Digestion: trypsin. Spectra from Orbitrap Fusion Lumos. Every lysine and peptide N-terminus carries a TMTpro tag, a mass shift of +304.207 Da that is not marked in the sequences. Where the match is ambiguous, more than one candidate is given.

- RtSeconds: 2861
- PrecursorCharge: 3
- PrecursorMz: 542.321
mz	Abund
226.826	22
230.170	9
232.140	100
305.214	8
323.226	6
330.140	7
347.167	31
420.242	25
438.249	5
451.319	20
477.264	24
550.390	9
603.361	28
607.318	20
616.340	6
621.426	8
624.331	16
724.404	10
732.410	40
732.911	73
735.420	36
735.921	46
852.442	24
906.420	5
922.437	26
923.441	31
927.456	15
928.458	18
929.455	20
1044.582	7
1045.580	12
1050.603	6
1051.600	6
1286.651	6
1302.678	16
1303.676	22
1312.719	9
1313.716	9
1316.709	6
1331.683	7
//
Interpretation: N(+0.98)GRIEEAVK
Certainty: 99%
PTMs: deamidation on N1; Theoretical neutral mass: 1623.9441 Da; Protein: Putative Zn-dependent protease (tldD, Q6MPA1); Protein's organism: Bdellovibrio bacteriovorus; Order not fixed by the main ion series: R3-E5
Marked peaks: 451.32 (y1), 550.39 (y2), 621.43 (y3), 603.36 (y8++), 420.24 (b1), 477.26 (b2), 438.25 (b5++), 616.34 (b3-NH3), 305.21 (cleaved tag)